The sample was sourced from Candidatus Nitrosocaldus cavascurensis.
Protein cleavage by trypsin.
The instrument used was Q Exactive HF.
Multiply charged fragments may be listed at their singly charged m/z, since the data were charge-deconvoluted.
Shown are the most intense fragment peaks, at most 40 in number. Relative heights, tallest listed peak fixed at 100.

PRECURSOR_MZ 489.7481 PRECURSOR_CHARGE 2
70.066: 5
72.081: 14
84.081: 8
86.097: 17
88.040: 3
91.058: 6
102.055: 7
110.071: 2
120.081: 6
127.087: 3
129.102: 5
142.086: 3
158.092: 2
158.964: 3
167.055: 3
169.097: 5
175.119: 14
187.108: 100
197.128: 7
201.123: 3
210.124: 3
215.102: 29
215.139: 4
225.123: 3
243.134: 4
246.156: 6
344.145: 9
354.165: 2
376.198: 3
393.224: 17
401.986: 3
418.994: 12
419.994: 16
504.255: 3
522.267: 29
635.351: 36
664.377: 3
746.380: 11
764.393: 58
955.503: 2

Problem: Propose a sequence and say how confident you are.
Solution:
1) DVEIEFAR [99%]

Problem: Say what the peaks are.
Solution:
* 72.081 = immonium V
* 86.097 = immonium L/I
* 88.040 = a1
* 102.055 = immonium E
* 120.081 = immonium F
* 158.092 = y1-NH3
* 175.119 = y1
* 187.108 = a2
* 215.102 = b2
* 215.139 = internal EI-CO
* 225.123 = internal EI-H2O
* 243.134 = internal EI
* 246.156 = y2
* 344.145 = b3
* 376.198 = y3-NH3
* 393.224 = y3
* 504.255 = y4-H2O
* 522.267 = y4
* 635.351 = y5
* 746.380 = y6-H2O
* 764.393 = y6